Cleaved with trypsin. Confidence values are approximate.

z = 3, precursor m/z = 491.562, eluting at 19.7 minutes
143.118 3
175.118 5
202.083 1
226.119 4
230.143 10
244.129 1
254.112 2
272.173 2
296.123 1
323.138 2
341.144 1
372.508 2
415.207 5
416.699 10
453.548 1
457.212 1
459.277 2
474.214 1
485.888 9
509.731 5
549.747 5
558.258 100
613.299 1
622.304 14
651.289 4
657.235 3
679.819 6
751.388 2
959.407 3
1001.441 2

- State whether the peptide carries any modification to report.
  No, none.

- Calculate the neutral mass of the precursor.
  Neutral mass = 3 × (m/z − 1.00728) = 1471.664 Da.

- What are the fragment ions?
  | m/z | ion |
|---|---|
| 175.12 | y1 +R |
| 459.28 | y3 +QR |
| 230.14 | y3++ |
| 416.70 | y6++ +EED |
| 474.21 | y7++ +D |
| 509.73 | y8++ +A |
| 558.26 | y9++ +P |
| 372.51 | y9+++ |
| 622.30 | y10++ +K |
| 415.21 | y10+++ |
| 679.82 | y11++ +D |
| 453.55 | y11+++ |
| 549.75 | y9-NH3++ |
| 613.30 | y10-H2O++ |
| 341.14 | b3-NH3 |
| 202.08 | a2 |
| 485.89 | p-NH3+++ |
| 244.13 | int DK |
| 657.24 | int PADEED |

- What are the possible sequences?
  1) NDKPADEEDQRR, high, 99%